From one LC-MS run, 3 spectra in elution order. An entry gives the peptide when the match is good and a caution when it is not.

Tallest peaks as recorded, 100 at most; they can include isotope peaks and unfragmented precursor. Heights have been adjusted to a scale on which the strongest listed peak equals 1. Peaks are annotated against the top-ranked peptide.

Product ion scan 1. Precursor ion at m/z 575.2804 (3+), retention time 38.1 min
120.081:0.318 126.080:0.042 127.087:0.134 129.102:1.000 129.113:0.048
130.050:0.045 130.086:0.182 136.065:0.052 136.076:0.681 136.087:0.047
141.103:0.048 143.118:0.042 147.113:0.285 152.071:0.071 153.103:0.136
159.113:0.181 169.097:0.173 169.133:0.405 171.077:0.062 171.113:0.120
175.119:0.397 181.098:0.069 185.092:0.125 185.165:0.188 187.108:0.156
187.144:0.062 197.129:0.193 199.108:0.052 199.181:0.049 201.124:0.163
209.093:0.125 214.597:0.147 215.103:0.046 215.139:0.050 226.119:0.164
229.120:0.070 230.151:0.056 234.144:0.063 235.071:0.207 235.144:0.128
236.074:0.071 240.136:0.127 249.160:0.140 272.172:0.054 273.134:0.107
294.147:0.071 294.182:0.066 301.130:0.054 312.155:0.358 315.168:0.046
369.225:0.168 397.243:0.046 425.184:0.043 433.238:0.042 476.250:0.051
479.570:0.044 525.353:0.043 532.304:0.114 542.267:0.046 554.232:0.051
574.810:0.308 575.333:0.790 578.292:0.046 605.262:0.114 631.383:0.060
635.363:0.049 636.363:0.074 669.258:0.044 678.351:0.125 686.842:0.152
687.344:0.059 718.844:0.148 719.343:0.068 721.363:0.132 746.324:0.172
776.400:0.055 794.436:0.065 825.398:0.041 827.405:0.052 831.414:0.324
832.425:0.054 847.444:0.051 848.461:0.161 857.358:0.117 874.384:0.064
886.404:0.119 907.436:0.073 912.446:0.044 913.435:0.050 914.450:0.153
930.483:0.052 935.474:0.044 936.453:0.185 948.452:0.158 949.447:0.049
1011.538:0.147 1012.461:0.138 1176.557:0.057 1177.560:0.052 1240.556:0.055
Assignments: y1 +K at 147.113 | y2 +M[+15.9949] at 294.147 | y3 +M at 425.184 | y4 +E at 554.232 | y5 +D at 669.258 | y10 at 1240.556 | y12²⁺ +PV at 718.844 | b2 +VS at 187.108 | y1-H2O at 129.102 | y1-NH3 at 130.086 | y2-CH4SO at 230.151 | y5-CH4SO at 605.262 | y8-CH4SO at 948.452 | y10-CH4SO at 1176.557 | y12-CH4SO²⁺ at 686.842 | b2-H2O at 169.097 | a2 at 159.113 | y12-CH4SO²⁺ 13C at 687.344 | y12²⁺ 13C at 719.343 | y8-CH4SO 13C at 949.447 | y10-CH4SO 13C at 1177.560
Top candidate: VSTPVDITNKDEMM[+15.9949]K
Probability: 80%
Close rivals: VSTPVDITNKDEM[+15.9949]MK (5%)

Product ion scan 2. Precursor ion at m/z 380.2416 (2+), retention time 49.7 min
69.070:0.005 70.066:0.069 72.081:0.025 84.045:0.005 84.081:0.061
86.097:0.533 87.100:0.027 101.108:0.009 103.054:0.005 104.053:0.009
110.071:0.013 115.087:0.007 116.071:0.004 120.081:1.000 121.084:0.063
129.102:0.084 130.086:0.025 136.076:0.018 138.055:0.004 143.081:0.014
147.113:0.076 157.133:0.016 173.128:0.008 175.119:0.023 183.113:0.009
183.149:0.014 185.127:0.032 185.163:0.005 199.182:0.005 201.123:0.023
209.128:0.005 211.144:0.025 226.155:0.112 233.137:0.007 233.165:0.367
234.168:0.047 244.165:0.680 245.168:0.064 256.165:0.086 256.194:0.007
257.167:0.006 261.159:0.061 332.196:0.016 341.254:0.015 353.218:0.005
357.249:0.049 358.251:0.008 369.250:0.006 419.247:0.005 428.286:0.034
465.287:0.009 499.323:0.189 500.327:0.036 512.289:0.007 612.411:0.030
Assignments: y1 +K at 147.113 | y2 +P at 244.165 | y3 +L at 357.249 | y4 +A at 428.286 | y5 +A at 499.323 | y6 +L at 612.411 | b2 +FL at 261.159 | b3 +A at 332.196 | y1-H2O at 129.102 | y1-NH3 at 130.086 | y2-H2O at 226.155 | a2 at 233.165 | int. AA-CO at 115.087 | int. AA at 143.081 | int. LA-CO at 157.133 | int. LP-CO at 183.149 | int. LA at 185.127 | int. LP at 211.144 | int. LAA at 256.165 | int. AALP at 353.218 | int. LAAL at 369.250 | P immonium at 70.066 | K-NH3 immonium at 84.081 | L/I immonium at 86.097 | K immonium at 101.108 | F immonium at 120.081 | L/I immonium 13C at 87.100 | F immonium 13C at 121.084 | a2 13C at 234.168 | y2 13C at 245.168 | int. LAA 13C at 257.167 | y3 13C at 358.251 | y5 13C at 500.327
Top candidate: FLAALPK
Probability: 99%
Chemical formula: C38H62N8O8 | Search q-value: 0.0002

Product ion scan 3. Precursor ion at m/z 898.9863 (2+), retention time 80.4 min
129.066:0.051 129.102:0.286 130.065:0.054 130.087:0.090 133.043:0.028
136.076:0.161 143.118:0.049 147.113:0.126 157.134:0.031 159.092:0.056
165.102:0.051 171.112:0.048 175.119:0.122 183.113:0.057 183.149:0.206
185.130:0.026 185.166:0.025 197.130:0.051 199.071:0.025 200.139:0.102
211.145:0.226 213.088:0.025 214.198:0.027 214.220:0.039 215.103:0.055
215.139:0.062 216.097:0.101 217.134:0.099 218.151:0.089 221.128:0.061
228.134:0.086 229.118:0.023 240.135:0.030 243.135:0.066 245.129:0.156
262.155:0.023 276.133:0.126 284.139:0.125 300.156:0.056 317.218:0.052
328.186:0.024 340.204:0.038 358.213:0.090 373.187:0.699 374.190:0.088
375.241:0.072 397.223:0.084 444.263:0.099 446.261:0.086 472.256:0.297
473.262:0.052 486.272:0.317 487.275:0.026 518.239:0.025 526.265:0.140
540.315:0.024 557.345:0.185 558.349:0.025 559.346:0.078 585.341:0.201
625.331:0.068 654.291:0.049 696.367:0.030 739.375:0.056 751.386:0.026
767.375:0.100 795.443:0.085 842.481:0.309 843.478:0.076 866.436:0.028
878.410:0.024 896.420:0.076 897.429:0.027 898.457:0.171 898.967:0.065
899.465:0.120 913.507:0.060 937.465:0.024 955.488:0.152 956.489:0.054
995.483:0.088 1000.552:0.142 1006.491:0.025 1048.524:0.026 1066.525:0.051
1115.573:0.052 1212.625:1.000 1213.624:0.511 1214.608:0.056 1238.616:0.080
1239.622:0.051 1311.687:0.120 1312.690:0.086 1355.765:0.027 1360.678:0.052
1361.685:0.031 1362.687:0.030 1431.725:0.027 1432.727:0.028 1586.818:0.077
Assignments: y1 +K at 147.113 | y2 +A at 218.151 | y3 +V at 317.218 | y4 +E at 446.261 | y5 +I at 559.346 | y7 +PW at 842.481 | y8 +A at 913.507 | y9 +S at 1000.552 | y10 +D at 1115.573 | y11 +P at 1212.625 | y12 +V at 1311.687 | y14 +FQ at 1586.818 | b2 +IP at 211.145 | b3 +F at 358.213 | b4 +Q at 486.272 | b5 +V at 585.341 | b9 at 955.488 | b11 +PW at 1238.616 | y1-H2O at 129.102 | y1-NH3 at 130.087 | y2-H2O at 200.139 | b3-H2O at 340.204 | b8-H2O at 866.436 | a2 at 183.149 | a5 at 557.345 | int. VA-CO at 143.118 | int. VA at 171.112 | int. VP at 197.130 | int. PD at 213.088 | int. IE-CO at 215.139 | int. PF-CO at 217.134 | int. QV at 228.134 | int. EV at 229.118 | int. IE at 243.135 | int. PF at 245.129 | int. FQ at 276.133 | int. PW at 284.139 | int. EVA at 300.156 | int. PFQ at 373.187 | int. PWI at 397.223 | int. PFQV at 472.256 | int. PWIE at 526.265 | int. PWIEV at 625.331 | int. PDSAPW at 654.291 | int. PWIEVA at 696.367 | W immonium at 159.092 | int. PFQ 13C at 374.190 | int. PFQV 13C at 473.262 | b4 13C at 487.275 | a5 13C at 558.349 | y7 13C at 843.478 | b9 13C at 956.489 | y11 13C at 1213.624 | b11 13C at 1239.622 | y12 13C at 1312.690
Top candidate: IPFQVPDSAPWIEVAK
Probability: 99%
Chemical formula: C86H129N19O23 | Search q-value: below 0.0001

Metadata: Sample organism: Dreissena polymorpha. Digest: trypsin. For these measurements the instrument was Q Exactive.